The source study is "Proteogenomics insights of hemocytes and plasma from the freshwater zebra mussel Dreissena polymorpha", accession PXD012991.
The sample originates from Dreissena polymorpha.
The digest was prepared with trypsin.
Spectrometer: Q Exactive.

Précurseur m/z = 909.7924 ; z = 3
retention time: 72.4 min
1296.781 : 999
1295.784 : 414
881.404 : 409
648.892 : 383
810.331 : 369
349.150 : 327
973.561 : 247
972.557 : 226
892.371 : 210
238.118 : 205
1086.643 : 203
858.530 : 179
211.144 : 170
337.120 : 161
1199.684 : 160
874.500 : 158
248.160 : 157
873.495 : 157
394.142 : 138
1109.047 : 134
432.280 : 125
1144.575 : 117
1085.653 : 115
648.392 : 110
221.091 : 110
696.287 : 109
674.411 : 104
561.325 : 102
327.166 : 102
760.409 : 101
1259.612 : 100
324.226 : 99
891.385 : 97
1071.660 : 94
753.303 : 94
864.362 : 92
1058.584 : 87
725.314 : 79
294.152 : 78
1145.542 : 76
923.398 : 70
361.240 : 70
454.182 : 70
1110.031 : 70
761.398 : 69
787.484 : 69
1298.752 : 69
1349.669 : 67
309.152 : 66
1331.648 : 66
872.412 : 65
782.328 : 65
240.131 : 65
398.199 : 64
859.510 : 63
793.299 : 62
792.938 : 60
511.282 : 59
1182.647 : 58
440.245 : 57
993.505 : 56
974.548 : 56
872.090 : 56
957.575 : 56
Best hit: LPTQAGEDESDGAEKQNVALLEALTK
How sure: high
Mods: none | Calculated mass: 2726.3610 Da | Backbone bonds with an ion: 13 of 25 | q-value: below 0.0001 | Stretches of unproven order: L1-P2, T3-Q4, G6-D11, G12-K15, N17-V18, T25-K26
Annotated peaks:
- b2, 211.144
- y2, 248.160
- y3, 361.240
- y4, 432.280
- b4, 440.245
- b5, 511.282
- y5, 561.325
- y6, 674.411
- y7, 787.484
- y15++, 792.938
- y8, 858.530
- b9-H2O, 923.398
- y10, 1071.660
- y21++, 1109.047
- y22++, 1144.575
- y11, 1199.684